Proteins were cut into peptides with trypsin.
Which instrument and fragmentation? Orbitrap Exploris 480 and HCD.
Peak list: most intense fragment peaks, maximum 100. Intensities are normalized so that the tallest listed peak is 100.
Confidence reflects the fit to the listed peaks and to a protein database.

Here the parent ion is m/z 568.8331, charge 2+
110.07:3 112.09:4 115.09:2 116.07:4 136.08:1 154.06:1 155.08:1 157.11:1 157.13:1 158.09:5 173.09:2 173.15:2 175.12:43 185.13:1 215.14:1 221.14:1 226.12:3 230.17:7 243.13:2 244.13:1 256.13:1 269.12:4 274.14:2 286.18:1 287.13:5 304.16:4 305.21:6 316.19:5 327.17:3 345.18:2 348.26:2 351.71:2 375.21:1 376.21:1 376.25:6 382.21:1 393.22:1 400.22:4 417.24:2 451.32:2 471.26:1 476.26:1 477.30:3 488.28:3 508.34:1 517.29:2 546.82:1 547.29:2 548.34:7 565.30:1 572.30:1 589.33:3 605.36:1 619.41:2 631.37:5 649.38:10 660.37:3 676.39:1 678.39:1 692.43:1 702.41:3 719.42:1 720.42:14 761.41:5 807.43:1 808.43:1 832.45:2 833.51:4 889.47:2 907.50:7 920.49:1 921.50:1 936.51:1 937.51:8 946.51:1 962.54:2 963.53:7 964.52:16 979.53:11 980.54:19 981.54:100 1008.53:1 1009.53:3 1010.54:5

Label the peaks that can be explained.
y1 (175.12), y2 (304.16), y3 (417.24), y4 (488.28), y5 (589.33), y6 (660.37), y7 (761.41), b1 (376.25), b2 (477.30), b3 (548.34), b4 (649.38), b5 (720.42), b6 (833.51), y1-H2O (157.11), y1-NH3 (158.09), y2-NH3 (287.13), y3-NH3 (400.22), y4-NH3 (471.26), y5-NH3 (572.30), b4-H2O (631.37), b5-H2O (702.41), a1 (348.26), a5 (692.43), int. ATA-H2O (226.12), int. ATA (244.13), int. TAT-H2O (256.13), int. TAT (274.14), int. TAL (286.18), int. TATA (345.18), imm. R-NH3 (112.09), intact tag (305.21)

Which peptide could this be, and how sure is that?
[+304.2071]-ATATALER
Conf.: high

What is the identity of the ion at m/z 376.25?
m/z 376.25 is identified as b1, representing the first residue (A), charge 1+.